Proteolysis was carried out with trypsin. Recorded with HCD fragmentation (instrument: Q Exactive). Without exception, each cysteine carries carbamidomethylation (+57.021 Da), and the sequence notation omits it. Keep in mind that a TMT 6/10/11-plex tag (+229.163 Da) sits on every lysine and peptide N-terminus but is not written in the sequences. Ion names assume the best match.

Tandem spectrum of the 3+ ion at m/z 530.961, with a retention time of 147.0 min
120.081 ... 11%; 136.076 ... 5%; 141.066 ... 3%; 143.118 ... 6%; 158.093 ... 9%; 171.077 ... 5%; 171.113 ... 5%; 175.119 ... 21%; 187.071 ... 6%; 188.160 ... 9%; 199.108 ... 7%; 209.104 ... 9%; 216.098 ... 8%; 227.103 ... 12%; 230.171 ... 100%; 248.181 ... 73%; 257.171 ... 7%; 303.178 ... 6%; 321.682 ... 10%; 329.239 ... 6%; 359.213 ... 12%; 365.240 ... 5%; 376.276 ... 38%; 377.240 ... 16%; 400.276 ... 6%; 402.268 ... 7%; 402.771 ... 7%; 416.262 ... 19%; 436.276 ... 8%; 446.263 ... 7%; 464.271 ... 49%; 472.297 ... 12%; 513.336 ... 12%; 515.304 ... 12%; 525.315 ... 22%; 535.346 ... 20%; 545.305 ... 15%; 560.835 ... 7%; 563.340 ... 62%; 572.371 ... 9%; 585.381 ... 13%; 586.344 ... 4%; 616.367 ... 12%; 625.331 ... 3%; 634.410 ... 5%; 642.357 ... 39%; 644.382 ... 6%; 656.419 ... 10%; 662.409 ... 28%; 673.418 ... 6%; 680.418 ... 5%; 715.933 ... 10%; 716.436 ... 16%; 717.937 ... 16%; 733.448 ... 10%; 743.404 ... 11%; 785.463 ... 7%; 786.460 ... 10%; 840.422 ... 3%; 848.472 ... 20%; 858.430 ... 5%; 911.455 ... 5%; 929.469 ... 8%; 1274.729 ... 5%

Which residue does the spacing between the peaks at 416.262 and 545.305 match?
Subtraction gives 129.043, which matches the residue mass of glutamate (E) (129.043).

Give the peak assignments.
120.081 (imm. F), 143.118 (internal VA-CO), 158.093 (y1-NH3), 171.113 (internal VA), 175.119 (y1), 187.071 (internal AD), 199.108 (internal TP), 227.103 (internal PE), 230.171 (cleaved tag), 303.178 (y2), 321.682 (y5++), 377.240 (b1), 416.262 (y3), 436.276 (a2), 446.263 (b2-H2O), 464.271 (b2), 535.346 (a3), 545.305 (y4), 563.340 (b3), 625.331 (y5-NH3), 634.410 (a4), 642.357 (y5), 662.409 (b4), 733.448 (b5), 743.404 (y6), 840.422 (y7-H2O), 848.472 (b6), 858.430 (y7), 911.455 (y8-H2O), 929.469 (y8)

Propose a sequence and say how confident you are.
FSVVADTPELQR - 0.99